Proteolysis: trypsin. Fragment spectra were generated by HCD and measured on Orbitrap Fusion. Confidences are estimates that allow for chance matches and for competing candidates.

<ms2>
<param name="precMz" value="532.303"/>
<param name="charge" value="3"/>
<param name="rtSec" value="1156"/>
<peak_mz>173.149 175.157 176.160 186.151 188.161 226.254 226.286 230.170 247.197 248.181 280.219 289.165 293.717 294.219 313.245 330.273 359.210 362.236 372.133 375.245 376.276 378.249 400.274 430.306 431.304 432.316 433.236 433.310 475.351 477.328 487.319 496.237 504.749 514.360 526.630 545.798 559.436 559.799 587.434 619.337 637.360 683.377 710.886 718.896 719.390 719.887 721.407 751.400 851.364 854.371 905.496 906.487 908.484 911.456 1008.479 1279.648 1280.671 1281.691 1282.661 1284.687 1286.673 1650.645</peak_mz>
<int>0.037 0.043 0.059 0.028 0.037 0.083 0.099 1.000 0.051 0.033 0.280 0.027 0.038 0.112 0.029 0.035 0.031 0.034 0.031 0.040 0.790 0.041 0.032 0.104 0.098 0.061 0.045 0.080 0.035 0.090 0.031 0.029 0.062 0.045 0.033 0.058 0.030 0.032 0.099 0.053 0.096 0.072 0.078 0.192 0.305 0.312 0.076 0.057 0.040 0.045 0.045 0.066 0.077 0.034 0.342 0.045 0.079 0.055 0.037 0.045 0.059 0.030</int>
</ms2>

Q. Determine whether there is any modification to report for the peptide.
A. Yes, the peptide bears a TMT 6/10/11-plex tag on the N-terminus, a TMT 6/10/11-plex tag on K1, carbamidomethylation on C3, carbamidomethylation on C5 and a TMT 6/10/11-plex tag on K7.

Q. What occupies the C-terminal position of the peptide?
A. Lysine, symbol K.

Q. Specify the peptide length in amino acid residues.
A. Residue count: 7.

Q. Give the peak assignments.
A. y1 +K(tmt) 376.276, y2 +T 477.328, y3 +C(cam) 637.360, y4 +N 751.400, y6 +PC(cam) 1008.479, y6++ 504.749, b1 +(tmt)-K(tmt) 587.434, b1++ 294.219, b5++ 559.799, y3-H2O 619.337, y6-NH3++ 496.237, a1 559.436, precursor-NH3+++ 526.630, internal PC(cam)N 372.133, tag ion 230.170

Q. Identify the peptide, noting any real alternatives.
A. (tmt)-K(tmt)PC(cam)NC(cam)TK(tmt)
Reliability: 95%

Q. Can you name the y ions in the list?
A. y1, y2, y3, y4 and y6.

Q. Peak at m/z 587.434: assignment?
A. The m/z 587.434 peak is b1, meaning the first residue (K), charge 1+.

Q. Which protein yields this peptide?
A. Protein lin-54 homolog (LIN54, Q6MZP7), residues 523 to 529.